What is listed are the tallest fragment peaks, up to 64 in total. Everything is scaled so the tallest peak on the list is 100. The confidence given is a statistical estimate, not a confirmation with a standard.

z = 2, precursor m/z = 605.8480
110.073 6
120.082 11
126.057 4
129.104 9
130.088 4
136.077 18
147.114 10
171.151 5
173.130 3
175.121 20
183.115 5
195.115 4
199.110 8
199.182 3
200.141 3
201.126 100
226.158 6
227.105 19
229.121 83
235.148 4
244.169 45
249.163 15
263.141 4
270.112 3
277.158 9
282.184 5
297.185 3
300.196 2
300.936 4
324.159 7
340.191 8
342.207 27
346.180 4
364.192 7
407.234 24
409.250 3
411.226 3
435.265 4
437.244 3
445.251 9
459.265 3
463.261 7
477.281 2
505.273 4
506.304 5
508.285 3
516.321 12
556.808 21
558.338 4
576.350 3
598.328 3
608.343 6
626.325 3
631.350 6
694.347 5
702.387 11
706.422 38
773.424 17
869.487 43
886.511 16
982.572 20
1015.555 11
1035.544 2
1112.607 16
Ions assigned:
129.104 → y(1)-H2O
130.088 → y(1)-NH3
136.077 → imm. Y
147.114 → y(1)
201.126 → a(2)
226.158 → y(2)-H2O
229.121 → b(2)
235.148 → YV-CO internal
244.169 → y(2)
249.163 → LY-CO internal
263.141 → YV internal
277.158 → LY internal
282.184 → VTV-H2O internal
300.196 → VTV internal
342.207 → b(3)
346.180 → YVT-H2O internal
364.192 → YVT internal
407.234 → y(3)
463.261 → YVTV internal
505.273 → b(4)
506.304 → y(4)
706.422 → y(6)
869.487 → y(7)
982.572 → y(8)
Interpretation: DLLYVTVYPK
How sure: 99%
Modified residues: none
Elemental formula: C59H91N11O16
Monoisotopic mass: 1209.6645 Da
Precursor mass error: +14.0 ppm
Bond coverage: 7 of 9
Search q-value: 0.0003
Protein match: Alanine--tRNA ligase (alaS, A0AB35G0M1)
Neutral mass: 1209.681 Da
Order not fixed by the main ion series: D1-L2, V5-T6

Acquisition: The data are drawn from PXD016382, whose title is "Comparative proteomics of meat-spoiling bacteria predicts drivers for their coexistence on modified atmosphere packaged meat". Recorded for this sample: material: bacterial cells; medium: meat simulation medium; time: exponential growth phase. Digested with trypsin. Data were collected with HCD fragmentation on Q Exactive HF-X.